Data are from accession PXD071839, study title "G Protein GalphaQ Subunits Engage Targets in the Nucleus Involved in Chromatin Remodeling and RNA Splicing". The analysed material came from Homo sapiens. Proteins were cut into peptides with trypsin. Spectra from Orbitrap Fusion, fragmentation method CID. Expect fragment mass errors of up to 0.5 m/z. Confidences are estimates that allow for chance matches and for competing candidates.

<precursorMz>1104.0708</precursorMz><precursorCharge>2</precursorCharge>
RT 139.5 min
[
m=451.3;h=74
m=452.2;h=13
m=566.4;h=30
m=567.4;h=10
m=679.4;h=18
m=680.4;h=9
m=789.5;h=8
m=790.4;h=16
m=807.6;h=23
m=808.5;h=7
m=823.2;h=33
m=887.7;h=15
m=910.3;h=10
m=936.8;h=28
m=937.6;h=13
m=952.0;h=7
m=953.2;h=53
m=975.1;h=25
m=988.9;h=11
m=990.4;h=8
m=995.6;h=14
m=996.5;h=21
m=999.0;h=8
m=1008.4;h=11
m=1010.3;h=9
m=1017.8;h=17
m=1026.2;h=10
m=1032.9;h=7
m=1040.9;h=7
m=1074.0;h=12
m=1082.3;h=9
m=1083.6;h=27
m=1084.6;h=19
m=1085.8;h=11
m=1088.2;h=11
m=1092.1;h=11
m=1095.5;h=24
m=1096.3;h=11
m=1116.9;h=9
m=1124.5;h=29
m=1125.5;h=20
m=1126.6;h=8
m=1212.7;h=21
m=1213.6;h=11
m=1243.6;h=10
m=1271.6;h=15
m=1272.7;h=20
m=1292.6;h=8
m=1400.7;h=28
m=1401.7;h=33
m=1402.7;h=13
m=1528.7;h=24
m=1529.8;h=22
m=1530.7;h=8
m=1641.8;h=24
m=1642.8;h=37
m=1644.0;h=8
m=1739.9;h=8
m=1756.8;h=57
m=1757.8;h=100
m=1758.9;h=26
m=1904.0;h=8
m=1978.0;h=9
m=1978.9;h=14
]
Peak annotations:
  451.3 y1
  1756.8 b11
  953.2 y10(2+)
  823.2 y8(2+)
  566.4 y2
  1124.5 b6
  1400.7 b8
  1083.6 y6
  1528.7 b9
  1641.8 b10
  807.6 y4
  1529.8 b9 iso1
  1212.7 y7
  1125.5 b6 iso1
  1084.6 y6 iso1
  679.4 y3
  1017.8 y11(2+)
  790.4 y4-NH3
  1271.6 b7
  887.7 y9(2+)
  995.6 b5
  452.2 y1 iso1
  1213.6 y7 iso1
  567.4 y2 iso1
  680.4 y3 iso1
  789.5 y4-H2O
  1739.9 b11-NH3
  808.5 y4 iso1
Ranked matches: {"(ac)-MEMEK(tmtpro)EFEQIDK(tmtpro)": "99%"}
PTMs: acetylation on the N-terminus, a TMTpro tag on K5 and a TMTpro tag on K12
Elemental formula: C84[13C]14H157N17[15N]4O31S2
Theoretical neutral mass: 2206.1147 Da
Bond coverage: 11 of 11
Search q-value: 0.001
Source protein: Tyrosine-protein phosphatase non-receptor type 1 (PTPN1, P18031)
Protein positions: 1-12
Precursor neutral mass: 2206.127 Da
Order not fixed by the main ion series: none